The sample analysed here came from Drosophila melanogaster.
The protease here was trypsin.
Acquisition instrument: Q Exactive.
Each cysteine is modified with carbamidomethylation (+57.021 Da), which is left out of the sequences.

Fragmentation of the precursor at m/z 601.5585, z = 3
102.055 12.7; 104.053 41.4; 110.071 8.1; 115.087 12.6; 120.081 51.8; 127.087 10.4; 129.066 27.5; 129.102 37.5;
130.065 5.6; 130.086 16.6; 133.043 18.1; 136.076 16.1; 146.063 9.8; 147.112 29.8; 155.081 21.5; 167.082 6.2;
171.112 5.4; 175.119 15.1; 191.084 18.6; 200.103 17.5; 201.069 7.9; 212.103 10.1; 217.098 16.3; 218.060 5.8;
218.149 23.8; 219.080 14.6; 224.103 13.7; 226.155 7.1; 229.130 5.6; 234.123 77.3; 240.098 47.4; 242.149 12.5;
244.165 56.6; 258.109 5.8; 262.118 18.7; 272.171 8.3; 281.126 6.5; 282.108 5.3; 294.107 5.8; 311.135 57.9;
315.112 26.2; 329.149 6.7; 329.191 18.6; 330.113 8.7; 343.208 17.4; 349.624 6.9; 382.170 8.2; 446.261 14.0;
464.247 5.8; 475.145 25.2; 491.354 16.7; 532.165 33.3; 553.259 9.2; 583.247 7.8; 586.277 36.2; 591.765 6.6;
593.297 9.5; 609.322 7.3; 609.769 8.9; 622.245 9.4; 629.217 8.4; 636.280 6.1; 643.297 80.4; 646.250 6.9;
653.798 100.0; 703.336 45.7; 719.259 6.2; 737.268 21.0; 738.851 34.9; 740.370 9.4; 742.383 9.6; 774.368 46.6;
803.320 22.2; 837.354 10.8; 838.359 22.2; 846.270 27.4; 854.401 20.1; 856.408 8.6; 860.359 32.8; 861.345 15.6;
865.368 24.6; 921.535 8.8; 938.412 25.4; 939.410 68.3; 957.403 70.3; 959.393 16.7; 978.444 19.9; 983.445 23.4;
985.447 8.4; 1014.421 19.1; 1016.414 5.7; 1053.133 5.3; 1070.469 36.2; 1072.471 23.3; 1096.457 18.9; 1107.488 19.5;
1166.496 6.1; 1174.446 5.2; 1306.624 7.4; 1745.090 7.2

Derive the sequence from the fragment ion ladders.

The 3+ precursor ion, m/z 601.5585, has neutral mass 1801.654 Da.

y series, read from the C-terminus, beginning at water plus a proton (19.018):
y1 175.119: +156.101 = R
y2 272.171: +97.052 = P
y3 329.191: +57.020 = G
y5 586.277: +257.086 = a gap (could be C(+57.02) + P, or E + Q, in either order)
y6 643.297: +57.020 = G
y7 803.320: +160.023 = C(+57.02)
y8 860.359: +57.039 = G
y9 957.403: +97.044 = P
y10 1014.421: +57.018 = G
y11 1174.446: +160.025 = C(+57.02)
The whole peptide (MH+) lies 628.21 above the last y ion, matching residues left unassigned

b ions in order from the N-terminus, measured from a proton (1.007):
b2 218.060: +217.053 = a gap (could be C(+57.02) + G, in either order)
b3 315.112: +97.052 = P
b4 475.145: +160.033 = C(+57.02)
b5 532.165: +57.020 = G
b6 629.217: +97.052 = P
b8 846.270: +217.053 = a gap (could be C(+57.02) + G, in either order)

The steps fix <gap 217.053>PCGPCGPGCG<gap 257.086>GPR, where a mass stands for residues that they leave open.

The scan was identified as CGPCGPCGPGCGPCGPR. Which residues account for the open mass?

217.053: C[+57.0215]G, 217.052 by calculation
257.086: PC[+57.0215], 257.083 by calculation
Its calculated mass is 1801.658 Da, and the precursor gives 1801.654.

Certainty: confident
What each peak is:
y6 643.30
y9 957.40
y5 586.28
b5 532.17
y8 860.36
b8 846.27
b3 315.11
b4 475.15
y7 803.32
y10 1014.42
y3 329.19
a1 133.04
y1 175.12
int GPG 212.10
b6 629.22
y2 272.17
b2 218.06
y11 1174.45